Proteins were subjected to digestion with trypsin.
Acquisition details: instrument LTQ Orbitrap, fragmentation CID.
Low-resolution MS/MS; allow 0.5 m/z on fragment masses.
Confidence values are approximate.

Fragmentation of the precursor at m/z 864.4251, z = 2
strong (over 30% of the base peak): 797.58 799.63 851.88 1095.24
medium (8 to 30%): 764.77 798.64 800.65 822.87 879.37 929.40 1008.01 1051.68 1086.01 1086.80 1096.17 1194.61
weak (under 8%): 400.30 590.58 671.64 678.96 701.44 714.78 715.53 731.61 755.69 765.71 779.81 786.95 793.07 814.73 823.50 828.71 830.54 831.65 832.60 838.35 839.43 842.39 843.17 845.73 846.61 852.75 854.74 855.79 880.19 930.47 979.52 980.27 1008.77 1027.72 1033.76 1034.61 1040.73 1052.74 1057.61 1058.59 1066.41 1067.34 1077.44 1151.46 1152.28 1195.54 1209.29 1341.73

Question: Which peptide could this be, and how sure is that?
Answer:
1. TVVSFHQVEYTFDR	confident

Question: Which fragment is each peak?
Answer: b7 = 799.63, b7+i = 800.65, y7 = 929.40, y12(2+) = 764.77, y9 = 1194.61, y6 = 830.54, y8 = 1057.61, y9+i = 1195.54, y5 = 701.44, y8+i = 1058.59, y7+i = 930.47, b9 = 1027.72, y10 = 1341.73

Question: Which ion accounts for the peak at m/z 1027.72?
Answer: The peak at m/z 1027.72 is the ion b9, which here means the first 9 residues (TVVSFHQVE), charge 1+.

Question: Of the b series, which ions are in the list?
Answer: b7 and b9.

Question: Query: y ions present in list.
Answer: y5, y6, y7, y8, y9, y10 and y12.

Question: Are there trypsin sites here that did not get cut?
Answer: None.